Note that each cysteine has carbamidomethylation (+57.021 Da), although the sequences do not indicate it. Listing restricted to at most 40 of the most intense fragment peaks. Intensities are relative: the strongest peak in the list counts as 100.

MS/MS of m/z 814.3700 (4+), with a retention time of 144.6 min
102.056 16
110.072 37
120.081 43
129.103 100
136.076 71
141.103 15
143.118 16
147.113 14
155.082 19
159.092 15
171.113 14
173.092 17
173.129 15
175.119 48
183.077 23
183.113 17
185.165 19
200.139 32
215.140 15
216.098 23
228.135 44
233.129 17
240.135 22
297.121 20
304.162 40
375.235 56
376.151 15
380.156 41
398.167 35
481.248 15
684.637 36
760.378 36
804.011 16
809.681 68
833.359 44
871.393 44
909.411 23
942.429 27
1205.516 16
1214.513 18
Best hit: EANTLNLAPYDACWNACRGDRWEDLSR with an M+1 precursor [0.50] / EANTLNLAPYDACWN(+0.98)ACRGDRWEDLSR [0.10] / other [0.40]
Observed mass: 3253.451 Da (M+1 peak)
Fragment ions (top candidate): a1 102.06; immonium Y 136.08; immonium W 159.09; a2 173.09; y1 175.12; b2-H2O 183.08; b3-H2O 297.12; y3 375.24; int(PYD) 376.15; b4-H2O 398.17; y7²⁺ 481.25; y16³⁺ 684.64; y19³⁺ 809.68; y20³⁺ 833.36; y19-NH3²⁺ 1205.52

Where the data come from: The material is from Homo sapiens. The protease used was trypsin. Fragmentation method: HCD.